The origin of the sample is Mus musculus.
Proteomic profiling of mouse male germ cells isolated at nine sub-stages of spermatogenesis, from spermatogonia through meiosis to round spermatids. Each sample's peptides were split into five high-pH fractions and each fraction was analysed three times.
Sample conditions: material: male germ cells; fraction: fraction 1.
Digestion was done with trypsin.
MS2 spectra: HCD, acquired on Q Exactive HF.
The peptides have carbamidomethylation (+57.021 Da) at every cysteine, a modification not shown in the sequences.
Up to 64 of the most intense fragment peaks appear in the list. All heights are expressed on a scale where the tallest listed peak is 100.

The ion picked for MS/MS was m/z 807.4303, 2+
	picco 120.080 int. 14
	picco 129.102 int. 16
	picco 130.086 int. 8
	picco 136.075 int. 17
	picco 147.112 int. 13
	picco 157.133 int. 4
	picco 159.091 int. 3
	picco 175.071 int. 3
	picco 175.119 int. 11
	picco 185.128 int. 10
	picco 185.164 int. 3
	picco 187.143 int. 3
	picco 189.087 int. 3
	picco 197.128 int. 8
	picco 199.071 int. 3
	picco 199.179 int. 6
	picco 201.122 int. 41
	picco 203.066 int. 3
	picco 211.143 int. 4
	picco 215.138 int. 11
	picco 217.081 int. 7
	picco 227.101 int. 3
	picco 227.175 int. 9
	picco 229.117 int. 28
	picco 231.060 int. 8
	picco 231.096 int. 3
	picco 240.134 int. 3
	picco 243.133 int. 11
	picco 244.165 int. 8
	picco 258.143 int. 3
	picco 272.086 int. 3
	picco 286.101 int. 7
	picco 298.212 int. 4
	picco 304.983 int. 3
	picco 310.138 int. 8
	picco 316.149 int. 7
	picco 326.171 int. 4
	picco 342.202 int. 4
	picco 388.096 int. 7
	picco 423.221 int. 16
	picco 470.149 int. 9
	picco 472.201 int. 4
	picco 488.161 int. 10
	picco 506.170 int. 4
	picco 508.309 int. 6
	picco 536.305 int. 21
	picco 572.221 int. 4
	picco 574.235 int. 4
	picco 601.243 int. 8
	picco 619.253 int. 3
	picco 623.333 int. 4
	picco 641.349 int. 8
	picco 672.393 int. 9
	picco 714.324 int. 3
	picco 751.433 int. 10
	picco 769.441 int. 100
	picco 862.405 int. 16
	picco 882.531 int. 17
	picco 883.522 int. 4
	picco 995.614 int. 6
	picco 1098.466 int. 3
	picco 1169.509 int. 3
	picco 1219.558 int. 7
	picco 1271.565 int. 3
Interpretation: ESSSDLLLPPDIISK
Conf.: 0.99
Mods: none
Mass error: -6.1 ppm
Bonds covered: 7 of 14
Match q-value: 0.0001
Protein: Zinc finger protein 318 (Znf318, Q99PP2)
Residues: 1419-1433
Protein's organism: Mus musculus
Precursor neutral mass: 1612.846 Da
Identified fragments:
147.11  y1
672.39  y6
769.44  y7
882.53  y8
995.61  y9
217.08  b2
506.17  b5
619.25  b6
129.10  y1-H2O
130.09  y1-NH3
751.43  y7-H2O
199.07  b2-H2O
286.10  b3-H2O
488.16  b5-H2O
601.24  b6-H2O
714.32  b7-H2O
189.09  a2
310.14  internal-PPD
316.15  internal-SDL
326.17  internal-PDI
342.20  internal-DLL
423.22  internal-LPPD
536.31  internal-PPDII
623.33  internal-PPDIIS